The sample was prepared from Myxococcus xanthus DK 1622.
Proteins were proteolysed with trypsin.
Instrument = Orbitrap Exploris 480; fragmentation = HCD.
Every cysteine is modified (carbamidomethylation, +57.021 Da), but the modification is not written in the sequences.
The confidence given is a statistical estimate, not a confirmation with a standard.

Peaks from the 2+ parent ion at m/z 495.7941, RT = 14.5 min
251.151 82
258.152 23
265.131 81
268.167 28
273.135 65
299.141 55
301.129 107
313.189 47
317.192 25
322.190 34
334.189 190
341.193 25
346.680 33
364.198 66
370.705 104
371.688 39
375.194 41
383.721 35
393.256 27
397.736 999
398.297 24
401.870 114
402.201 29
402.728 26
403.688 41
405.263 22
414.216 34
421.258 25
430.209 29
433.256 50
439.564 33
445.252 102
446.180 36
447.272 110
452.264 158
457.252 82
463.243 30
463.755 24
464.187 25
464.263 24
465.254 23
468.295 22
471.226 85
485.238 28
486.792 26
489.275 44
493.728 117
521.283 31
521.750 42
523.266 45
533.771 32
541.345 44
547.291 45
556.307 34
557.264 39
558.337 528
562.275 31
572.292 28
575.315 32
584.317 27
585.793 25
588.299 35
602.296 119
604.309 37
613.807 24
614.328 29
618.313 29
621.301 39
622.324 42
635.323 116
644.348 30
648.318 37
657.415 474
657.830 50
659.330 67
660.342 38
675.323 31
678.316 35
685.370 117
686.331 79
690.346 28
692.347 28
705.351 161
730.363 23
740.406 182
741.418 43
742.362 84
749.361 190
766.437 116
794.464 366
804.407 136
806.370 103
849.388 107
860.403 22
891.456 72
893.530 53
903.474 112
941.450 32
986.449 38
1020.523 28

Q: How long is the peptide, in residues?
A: It has 9 residues.

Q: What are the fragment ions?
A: 397.736: y7++ | 558.337: y5 | 794.464: y7 | 334.189: b3 | 447.272: y8++ | 445.252: y4 | 893.530: y8 | 433.256: b4 | 313.189: internal LQA | 486.792: precursor-H2O++ | 317.192: y3 | 405.263: a4

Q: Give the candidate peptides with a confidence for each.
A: PVHVLQAAR (near certain, 99%)